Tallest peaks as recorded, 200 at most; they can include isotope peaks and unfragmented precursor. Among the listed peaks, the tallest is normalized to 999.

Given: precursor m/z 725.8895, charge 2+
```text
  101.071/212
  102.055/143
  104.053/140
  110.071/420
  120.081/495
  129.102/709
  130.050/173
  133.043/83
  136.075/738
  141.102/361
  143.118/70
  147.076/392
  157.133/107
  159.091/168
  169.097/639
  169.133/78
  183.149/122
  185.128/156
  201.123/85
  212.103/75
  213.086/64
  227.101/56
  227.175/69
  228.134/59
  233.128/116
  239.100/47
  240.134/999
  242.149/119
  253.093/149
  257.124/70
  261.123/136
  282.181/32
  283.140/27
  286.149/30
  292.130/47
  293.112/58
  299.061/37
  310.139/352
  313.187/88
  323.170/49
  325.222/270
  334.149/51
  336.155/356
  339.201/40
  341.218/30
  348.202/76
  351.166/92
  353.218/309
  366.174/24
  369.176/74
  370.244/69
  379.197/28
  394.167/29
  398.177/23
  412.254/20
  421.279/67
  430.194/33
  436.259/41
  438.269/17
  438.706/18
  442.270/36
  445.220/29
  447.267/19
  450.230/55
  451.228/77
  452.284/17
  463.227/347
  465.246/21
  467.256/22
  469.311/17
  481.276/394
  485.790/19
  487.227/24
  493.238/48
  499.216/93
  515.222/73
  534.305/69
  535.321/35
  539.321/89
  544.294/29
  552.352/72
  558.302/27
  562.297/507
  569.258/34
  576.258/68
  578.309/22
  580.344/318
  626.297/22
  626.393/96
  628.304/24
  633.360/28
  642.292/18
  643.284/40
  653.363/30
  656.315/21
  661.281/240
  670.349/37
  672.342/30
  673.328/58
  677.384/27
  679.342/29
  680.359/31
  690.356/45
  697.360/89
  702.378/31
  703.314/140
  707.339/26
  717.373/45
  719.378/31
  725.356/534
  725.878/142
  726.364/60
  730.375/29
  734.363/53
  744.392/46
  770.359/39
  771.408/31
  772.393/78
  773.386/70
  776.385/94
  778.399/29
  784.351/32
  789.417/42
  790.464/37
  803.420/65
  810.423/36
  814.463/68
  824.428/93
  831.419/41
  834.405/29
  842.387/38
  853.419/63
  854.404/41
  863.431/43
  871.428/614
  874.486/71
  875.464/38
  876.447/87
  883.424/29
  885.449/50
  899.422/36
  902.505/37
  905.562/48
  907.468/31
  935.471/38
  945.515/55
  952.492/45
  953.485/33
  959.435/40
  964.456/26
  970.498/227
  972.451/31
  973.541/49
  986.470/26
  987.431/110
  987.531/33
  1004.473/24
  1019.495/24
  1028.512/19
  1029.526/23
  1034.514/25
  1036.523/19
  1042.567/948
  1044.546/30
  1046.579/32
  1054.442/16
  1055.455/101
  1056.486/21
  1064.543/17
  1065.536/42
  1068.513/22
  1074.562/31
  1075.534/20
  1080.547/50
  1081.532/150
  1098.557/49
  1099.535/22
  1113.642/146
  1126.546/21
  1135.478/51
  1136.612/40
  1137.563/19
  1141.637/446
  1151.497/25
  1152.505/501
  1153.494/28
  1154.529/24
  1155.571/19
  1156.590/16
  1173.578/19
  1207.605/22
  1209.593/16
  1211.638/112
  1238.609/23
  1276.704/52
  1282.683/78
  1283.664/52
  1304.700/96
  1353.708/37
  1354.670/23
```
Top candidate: PAALQVPIHDVYQ (99%)
Modified residues: none
Molecular formula: C67H103N17O19
Precursor mass error: +2.0 ppm
Bond coverage: 9 of 12
Protein's organism: Mus musculus
Marked peaks: 240.134 (b3), 1042.567 (b10), 136.075 (immonium Y), 169.097 (b2), 871.428 (y7), 725.356 (int. PIHDVY), 562.297 (int. PIHDV), 1141.637 (b11), 110.071 (immonium H), 481.276 (b5), 147.076 (y1), 141.102 (a2), 310.139 (y2), 463.227 (int. PIHD), 580.344 (b6), 353.218 (b4), 325.222 (a4), 970.498 (y8), 101.071 (immonium Q), 130.050 (y1-NH3), 185.128 (int. AL), 1081.532 (y9-NH3), 253.093 (int. HD), 1113.642 (a11), 242.149 (int. LQ), 1211.638 (y10), 157.133 (int. AL-CO), 1304.700 (b12), 313.187 (int. ALQ), 1282.683 (y11), 348.202 (int. PIH), 515.222 (int. HDVY), 552.352 (a6), 853.419 (y7-H2O), 726.364 (int. PIHDVY isotope), 228.134 (int. QV), 293.112 (y2-NH3), 1276.704 (a12), 1080.547 (y9-H2O), 1098.557 (y9), 292.130 (y2-H2O), 717.373 (p-NH3 2+), 952.492 (y8-H2O), 854.404 (y7-NH3), 643.284 (y5-H2O), 1353.708 (y12), 341.218 (int. LQV), 366.174 (int. IHD), 465.246 (int. IHDV), 412.254 (int. ALQV), 447.267 (int. VPIH), 438.269 (int. LQVP)

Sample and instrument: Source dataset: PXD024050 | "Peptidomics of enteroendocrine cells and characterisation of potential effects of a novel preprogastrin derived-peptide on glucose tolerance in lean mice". The biological material was derived from Mus musculus. No protease was added before measurement. Spectra were acquired on Q Exactive.